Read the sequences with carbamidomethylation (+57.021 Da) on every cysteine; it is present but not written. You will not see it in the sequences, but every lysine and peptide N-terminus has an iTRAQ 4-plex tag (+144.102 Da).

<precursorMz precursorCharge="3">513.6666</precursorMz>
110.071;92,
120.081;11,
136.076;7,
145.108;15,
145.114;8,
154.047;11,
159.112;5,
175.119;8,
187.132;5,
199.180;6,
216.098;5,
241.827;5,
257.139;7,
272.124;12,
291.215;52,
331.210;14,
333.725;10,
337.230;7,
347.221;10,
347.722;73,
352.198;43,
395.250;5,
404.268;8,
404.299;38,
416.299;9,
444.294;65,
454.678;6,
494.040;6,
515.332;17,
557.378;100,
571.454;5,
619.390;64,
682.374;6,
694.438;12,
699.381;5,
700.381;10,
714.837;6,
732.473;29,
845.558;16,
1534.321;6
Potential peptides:
1. SVILHLISQLK | likely
2. SVILHLLSQLK | long shot
The I/L forms fit the peaks equally well.
Fragment assignments for the first candidate:
y1 +K	291.215
y2 +L	404.299
y4 +SQ	619.390
y5 +I	732.473
y6 +L	845.558
b2 +SV	331.210
b3 +I	444.294
b4 +L	557.378
b5 +H	694.438
b5^2+	347.722
b6^2+ +L	404.268
y3-NH3	515.332
a3	416.299
int(SQ)	216.098
immonium H	110.071
cleaved tag	145.108

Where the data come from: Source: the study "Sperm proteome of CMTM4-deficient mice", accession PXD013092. The biological source of the sample is Mus musculus. Recorded for this sample: material: sperm; itraq mix: Cmtm4 knockout and wild type. Enzyme used for proteolysis: trypsin. Spectra from Q Exactive.